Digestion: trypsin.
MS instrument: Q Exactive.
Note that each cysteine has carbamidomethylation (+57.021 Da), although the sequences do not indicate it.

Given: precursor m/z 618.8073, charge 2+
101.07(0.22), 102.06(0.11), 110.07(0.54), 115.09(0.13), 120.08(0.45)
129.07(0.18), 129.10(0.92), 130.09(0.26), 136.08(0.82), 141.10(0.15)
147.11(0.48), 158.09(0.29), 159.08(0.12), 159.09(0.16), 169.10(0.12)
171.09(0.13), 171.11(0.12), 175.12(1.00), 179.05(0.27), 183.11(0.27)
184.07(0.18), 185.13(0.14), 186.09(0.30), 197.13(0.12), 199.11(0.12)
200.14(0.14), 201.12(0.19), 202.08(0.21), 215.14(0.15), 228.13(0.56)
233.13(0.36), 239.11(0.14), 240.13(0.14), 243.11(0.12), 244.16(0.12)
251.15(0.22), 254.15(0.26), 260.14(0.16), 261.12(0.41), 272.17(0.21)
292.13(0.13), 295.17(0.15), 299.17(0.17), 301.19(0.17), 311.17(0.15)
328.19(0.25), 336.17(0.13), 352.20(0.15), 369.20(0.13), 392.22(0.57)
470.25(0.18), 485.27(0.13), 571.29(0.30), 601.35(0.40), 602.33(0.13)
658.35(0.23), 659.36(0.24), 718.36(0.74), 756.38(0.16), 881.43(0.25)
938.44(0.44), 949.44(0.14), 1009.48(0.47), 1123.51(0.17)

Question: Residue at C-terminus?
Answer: Arginine (R)

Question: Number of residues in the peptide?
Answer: Number of residues: 11.

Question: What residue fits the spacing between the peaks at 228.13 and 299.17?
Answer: A gap of 71.04 fits alanine (A), residue mass 71.04.

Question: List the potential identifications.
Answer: INAGYFTTGHR
Confidence: firm, 99%
Lower-ranked matches: none found

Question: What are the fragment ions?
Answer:
110.07  imm H
120.08  imm F
136.08  imm Y
158.09  y1-NH3
175.12  y1
200.14  a2
228.13  b2
243.11  internal-NAG
292.13  internal-AGY
299.17  b3
369.20  y3
470.25  y4
571.29  y5
718.36  y6
881.43  y7
938.44  y8
1009.48  y9

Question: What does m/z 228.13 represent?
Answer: That peak, m/z 228.13, is b2: the first 2 residues (IN), charge 1+.

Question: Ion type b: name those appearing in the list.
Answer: b2 and b3.

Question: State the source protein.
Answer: GTP cyclohydrolase II (rib-3, V5ILK6), residues 478 to 488.